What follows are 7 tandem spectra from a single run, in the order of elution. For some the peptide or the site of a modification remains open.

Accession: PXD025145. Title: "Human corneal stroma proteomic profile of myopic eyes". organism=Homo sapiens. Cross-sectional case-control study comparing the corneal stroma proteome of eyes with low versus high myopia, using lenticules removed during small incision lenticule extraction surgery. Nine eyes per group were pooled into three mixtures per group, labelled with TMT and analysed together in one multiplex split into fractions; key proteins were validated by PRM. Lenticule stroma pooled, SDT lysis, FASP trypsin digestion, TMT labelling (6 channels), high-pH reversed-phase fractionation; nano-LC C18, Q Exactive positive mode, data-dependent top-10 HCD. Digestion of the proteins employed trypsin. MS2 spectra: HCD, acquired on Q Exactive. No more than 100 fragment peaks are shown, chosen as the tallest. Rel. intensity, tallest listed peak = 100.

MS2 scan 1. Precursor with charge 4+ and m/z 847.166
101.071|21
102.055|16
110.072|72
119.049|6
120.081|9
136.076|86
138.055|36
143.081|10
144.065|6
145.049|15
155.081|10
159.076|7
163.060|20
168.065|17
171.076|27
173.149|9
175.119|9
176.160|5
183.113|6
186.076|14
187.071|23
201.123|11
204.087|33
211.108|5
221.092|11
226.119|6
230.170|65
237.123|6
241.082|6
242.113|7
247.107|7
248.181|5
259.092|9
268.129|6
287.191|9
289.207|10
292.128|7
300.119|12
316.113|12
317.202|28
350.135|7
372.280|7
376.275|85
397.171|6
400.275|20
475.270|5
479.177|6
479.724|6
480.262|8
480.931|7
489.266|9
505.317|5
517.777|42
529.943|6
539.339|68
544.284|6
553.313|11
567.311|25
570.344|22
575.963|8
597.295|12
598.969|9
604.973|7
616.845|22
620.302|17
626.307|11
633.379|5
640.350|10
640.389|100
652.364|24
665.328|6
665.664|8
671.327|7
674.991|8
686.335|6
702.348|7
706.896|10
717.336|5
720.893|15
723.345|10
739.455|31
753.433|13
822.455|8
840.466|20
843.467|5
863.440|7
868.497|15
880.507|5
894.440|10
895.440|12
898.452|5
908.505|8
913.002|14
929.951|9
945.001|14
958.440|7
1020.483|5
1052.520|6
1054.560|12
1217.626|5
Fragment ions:
  376.275 y1 +K(+229.16)
  539.339 y2 +Y
  640.389 y3 +T
  739.455 y4 +V
  868.497 y5 +E
  1054.560 y7 +GE
  1217.626 y8 +Y
  317.202 b1 +(+229.16)-S
  640.350 b4 +PPE
  753.433 b5 +I
  840.466 b6 +S
  489.266 b7++ +H
  517.777 b8++ +G
  567.311 b9++ +V
  616.845 b10++ +V
  652.364 b11++ +A
  720.893 b12++ +H
  480.931 b12+++
  529.943 b13+++ +M(+15.99)
  895.440 b15++ +SD
  597.295 b15+++
  626.307 b16+++ +S
  1020.483 b17++ +Y
  723.345 b18+++ +Q
  822.455 b6-H2O
  480.262 b7-H2O++
  929.951 b16-H2O++
  289.207 a1
  159.076 internal-GE-CO
  183.113 internal-IS-H2O
  187.071 internal-GE
  201.123 internal-IS
  221.092 internal-YG
  241.082 internal-EE-H2O
  259.092 internal-EE
  292.128 internal-YQ
  316.113 internal-GEE
  350.135 internal-YGE
  479.177 internal-YGEE
  101.071 imm. Q
  102.055 imm. E
  110.072 imm. H
  136.076 imm. Y
  230.170 tag ion
Matches:
1. (+229.16)-SPPEISHGVVAHM(+15.99)SDSYQYGEEVTYK(+229.16) with an M+1 precursor, 95%
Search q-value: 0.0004

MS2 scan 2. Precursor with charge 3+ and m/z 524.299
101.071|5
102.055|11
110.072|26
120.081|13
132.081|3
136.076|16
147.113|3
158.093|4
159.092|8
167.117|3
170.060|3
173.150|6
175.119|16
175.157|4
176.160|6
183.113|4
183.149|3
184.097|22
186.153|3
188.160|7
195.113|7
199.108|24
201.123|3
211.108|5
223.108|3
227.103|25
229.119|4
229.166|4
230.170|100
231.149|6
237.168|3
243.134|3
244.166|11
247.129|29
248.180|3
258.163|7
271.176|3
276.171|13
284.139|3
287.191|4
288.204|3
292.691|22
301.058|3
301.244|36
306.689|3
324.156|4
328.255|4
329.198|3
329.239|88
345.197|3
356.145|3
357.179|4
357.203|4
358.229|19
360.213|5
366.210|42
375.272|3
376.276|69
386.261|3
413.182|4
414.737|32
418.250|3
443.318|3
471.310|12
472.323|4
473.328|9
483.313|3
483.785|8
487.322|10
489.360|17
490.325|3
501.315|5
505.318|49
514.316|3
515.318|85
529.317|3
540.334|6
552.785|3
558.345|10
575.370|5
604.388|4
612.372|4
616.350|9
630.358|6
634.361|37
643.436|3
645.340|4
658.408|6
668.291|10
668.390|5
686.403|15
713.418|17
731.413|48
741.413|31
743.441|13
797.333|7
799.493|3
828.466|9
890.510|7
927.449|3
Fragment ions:
  376.276 y1 +K(+229.16)
  505.318 y2 +E
  634.361 y3 +E
  731.413 y4 +P
  366.210 y4++
  828.466 y5 +P
  414.737 y5++
  329.239 b1 +(+229.16)-V
  515.318 b2 +W
  612.372 b3 +P
  741.413 b4 +E
  616.350 y3-H2O
  357.203 y4-H2O++
  301.244 a1
  487.322 a2
  713.418 a4
  167.117 internal-PP-CO
  195.113 internal-PP
  199.108 internal-PE-CO
  227.103 internal-PE
  284.139 internal-WP
  324.156 internal-PEP
  356.145 internal-PEE
  413.182 internal-WPE
  102.055 imm. E
  159.092 imm. W
  230.170 tag ion
Matches:
1. (+229.16)-VWPEPPEEK(+229.16) with an M+2 precursor, 99%
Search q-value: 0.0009

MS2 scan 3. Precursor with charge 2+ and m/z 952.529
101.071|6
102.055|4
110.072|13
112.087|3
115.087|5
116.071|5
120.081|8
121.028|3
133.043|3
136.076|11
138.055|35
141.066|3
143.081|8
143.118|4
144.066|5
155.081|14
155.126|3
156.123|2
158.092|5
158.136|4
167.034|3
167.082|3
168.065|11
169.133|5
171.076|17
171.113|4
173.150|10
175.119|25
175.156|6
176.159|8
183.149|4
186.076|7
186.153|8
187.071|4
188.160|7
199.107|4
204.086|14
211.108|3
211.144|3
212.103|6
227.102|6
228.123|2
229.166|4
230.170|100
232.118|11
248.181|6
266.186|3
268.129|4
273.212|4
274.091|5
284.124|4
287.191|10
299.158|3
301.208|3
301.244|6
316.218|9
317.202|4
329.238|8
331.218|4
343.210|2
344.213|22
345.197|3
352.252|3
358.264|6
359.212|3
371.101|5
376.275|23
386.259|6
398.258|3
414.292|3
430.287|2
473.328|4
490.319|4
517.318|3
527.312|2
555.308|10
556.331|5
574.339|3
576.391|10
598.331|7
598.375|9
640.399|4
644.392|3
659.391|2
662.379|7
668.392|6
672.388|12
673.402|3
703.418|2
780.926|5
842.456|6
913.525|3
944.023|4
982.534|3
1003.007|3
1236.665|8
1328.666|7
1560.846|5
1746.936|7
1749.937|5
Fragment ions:
  376.275 y1 +K(+229.16)
  576.391 y3 +SL
  913.525 y6 +TVD(+21.98)
  1236.665 y9 +PPE
  1560.846 y12 +PNL
  780.926 y12++
  344.213 b1 +(+229.16)-N
  555.308 b3 +PN
  668.392 b4 +L
  1328.666 b10
  358.264 y1-H2O
  316.218 a1
  527.312 a3
  640.399 a4
  944.023 precursor-NH3++
  102.055 imm. E
  230.170 tag ion
Matches:
1. (+229.16)-NPNLPPETVDSLK(+229.16), carrying a sodium ion in place of a proton (+21.982 Da) at an undetermined site, 90%

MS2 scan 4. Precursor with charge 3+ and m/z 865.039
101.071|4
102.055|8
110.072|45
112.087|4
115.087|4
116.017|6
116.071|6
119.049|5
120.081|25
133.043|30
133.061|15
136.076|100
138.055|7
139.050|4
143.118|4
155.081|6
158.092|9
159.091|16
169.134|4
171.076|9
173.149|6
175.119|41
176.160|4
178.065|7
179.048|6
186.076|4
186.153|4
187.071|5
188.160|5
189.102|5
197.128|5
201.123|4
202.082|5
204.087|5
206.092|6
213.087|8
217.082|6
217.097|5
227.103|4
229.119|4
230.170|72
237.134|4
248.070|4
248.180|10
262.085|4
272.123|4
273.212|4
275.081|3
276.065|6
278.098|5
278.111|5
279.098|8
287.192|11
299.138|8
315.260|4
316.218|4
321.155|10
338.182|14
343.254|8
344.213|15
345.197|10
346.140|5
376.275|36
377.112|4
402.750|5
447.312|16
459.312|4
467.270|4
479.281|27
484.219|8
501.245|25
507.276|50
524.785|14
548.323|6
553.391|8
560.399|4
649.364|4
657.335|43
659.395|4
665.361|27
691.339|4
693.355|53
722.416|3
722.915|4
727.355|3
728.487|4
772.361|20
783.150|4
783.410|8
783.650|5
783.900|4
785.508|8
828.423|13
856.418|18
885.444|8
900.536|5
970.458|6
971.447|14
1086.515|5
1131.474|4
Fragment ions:
  175.119 y1 +R
  338.182 y2 +Y
  501.245 y3 +Y
  657.335 y5 +GV
  772.361 y6 +N(+0.98)
  885.444 y7 +L
  1086.515 y9 +SN
  287.192 b1 +(+229.16)-G
  344.213 b2 +G
  507.276 b3 +Y
  693.355 b4 +W
  856.418 b5 +Y
  971.447 b6 +N(+0.98)
  1131.474 b7 +C(+57.02)
  158.092 y1-NH3
  321.155 y2-NH3
  484.219 y3-NH3
  316.218 a2
  479.281 a3
  665.361 a4
  828.423 a5
  201.123 internal-LN(+0.98)-CO
  202.082 internal-SN
  217.082 internal-TD
  229.119 internal-LN(+0.98)
  248.070 internal-N(+0.98)C(+57.02)-CO
  262.085 internal-C(+57.02)T
  272.123 internal-N(+0.98)GV
  276.065 internal-N(+0.98)C(+57.02)
  279.098 internal-YN(+0.98)
  377.112 internal-C(+57.02)TD
  112.087 imm. R-NH3
  133.043 imm. C(cam)
  136.076 imm. Y
  159.091 imm. W
  230.170 tag ion
Matches:
1. (+229.16)-GGYWYN(+0.98)C(+57.02)C(+57.02)TDSNLN(+0.98)GVYYR, 98%
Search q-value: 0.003

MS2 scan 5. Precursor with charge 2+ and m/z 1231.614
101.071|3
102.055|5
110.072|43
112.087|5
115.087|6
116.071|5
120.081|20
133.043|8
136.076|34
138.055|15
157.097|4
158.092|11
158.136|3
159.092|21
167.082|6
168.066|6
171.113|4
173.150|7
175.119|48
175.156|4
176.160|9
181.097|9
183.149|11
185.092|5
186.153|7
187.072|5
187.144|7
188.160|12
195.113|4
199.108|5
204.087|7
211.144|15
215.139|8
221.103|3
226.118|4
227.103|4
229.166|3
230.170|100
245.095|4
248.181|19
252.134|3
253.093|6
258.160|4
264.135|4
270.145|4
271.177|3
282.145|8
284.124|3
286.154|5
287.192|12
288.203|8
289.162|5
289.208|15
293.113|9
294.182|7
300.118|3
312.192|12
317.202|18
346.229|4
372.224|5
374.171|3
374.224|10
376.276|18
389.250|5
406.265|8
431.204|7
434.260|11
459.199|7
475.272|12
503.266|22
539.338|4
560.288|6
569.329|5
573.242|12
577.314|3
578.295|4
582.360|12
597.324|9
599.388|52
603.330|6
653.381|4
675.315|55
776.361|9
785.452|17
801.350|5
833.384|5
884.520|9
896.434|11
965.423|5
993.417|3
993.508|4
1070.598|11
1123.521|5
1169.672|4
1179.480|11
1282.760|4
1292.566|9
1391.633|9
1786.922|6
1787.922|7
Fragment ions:
  175.119 y1 +R
  288.203 y2 +L
  389.250 y3 +T
  599.388 y5 +PL
  785.452 y7 +GE
  884.520 y8 +V
  1070.598 y9 +W
  1169.672 y10 +V
  1282.760 y11 +L
  1786.922 y16
  317.202 b1 +(+229.16)-S
  374.224 b2 +G
  503.266 b3 +E
  560.288 b4 +G
  675.315 b5 +D
  776.361 b6 +T
  833.384 b7 +G
  993.417 b8 +C(+57.02)
  1179.480 b10 +GE
  1292.566 b11 +L
  1391.633 b12 +V
  158.092 y1-NH3
  271.177 y2-NH3
  372.224 y3-NH3
  582.360 y5-NH3
  289.208 a1
  346.229 a2
  475.272 a3
  965.423 a8
  284.124 internal-GEP
  294.182 internal-PLT-H2O
  312.192 internal-PLT
  102.055 imm. E
  112.087 imm. R-NH3
  133.043 imm. C(cam)
  159.092 imm. W
  230.170 tag ion
  1787.922 y16 13C
Matches:
1. (+229.16)-SGEGDTGC(+57.02)GELVWVGEPLTLR with an M+1 precursor, 99%
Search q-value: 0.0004

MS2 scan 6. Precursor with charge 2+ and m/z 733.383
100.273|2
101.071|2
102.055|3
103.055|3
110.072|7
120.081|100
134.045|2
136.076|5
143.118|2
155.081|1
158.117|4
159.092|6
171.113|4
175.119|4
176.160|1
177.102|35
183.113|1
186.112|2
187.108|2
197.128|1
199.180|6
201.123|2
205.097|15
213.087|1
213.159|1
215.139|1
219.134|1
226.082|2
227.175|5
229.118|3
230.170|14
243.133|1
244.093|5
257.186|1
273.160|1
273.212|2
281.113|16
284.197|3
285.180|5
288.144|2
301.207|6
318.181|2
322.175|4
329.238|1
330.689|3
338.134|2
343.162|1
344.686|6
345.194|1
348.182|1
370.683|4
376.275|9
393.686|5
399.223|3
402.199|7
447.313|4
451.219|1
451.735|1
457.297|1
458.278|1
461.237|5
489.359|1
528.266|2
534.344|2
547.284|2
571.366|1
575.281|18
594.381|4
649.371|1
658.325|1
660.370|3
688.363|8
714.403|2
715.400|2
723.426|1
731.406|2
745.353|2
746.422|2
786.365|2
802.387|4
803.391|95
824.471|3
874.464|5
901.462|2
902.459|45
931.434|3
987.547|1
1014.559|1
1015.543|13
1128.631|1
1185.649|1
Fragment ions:
  134.045 y1 +D
  281.113 y2 +F
  338.134 y3 +G
  451.219 y4 +L
  301.207 b1 +(+229.16)-A
  461.237 b2 +C(+57.02)
  575.281 b3 +N
  688.363 b4 +L
  803.391 b5 +D
  902.459 b6 +V
  1015.543 b7 +I
  1128.631 b8 +L
  1185.649 b9 +G
  786.365 b5-NH3
  273.212 a1
  547.284 a3
  660.370 a4
  874.464 a6
  987.547 a7
  143.118 internal-LG-CO
  171.113 internal-LG
  177.102 internal-GF-CO
  199.180 internal-IL-CO
  201.123 internal-LD-CO
  205.097 internal-GF
  213.159 internal-VI
  227.175 internal-IL
  229.118 internal-LD
  284.197 internal-ILG
  318.181 internal-LGF
  343.162 internal-NLD
  120.081 imm. F
  230.170 tag ion
Matches:
1. (+229.16)-AC(+57.02)NLDVILGFD, 99%
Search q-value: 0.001

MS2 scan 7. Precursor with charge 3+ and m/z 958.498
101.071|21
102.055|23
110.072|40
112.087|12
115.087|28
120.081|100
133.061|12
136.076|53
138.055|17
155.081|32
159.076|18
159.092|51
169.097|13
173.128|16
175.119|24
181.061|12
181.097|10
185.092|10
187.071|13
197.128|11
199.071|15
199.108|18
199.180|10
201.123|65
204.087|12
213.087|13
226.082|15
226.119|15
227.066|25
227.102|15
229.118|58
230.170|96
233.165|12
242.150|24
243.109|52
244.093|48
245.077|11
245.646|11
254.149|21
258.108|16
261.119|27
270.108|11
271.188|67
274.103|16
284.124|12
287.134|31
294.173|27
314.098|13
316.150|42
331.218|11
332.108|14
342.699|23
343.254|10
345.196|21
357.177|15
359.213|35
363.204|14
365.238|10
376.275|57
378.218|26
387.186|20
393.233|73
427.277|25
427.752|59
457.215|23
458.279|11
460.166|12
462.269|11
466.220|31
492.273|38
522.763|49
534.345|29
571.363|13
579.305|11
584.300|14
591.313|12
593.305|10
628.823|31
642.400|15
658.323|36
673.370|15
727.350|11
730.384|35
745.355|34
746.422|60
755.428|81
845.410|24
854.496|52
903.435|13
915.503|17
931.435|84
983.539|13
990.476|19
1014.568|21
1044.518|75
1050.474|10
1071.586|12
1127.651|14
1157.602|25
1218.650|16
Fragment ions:
  393.233 b1 +(+229.16)-Y
  755.428 b5
  854.496 b6 +V
  983.539 b7 +E
  357.177 y7-H2O++
  365.238 a1
  102.055 imm. E
  112.087 imm. R-NH3
  120.081 imm. F
  136.076 imm. Y
  230.170 tag ion
Matches:
1. (+229.16)-YPPPAVESDAADIVFLIDSSEGVRP, 60%
2. another sequence or form, 40%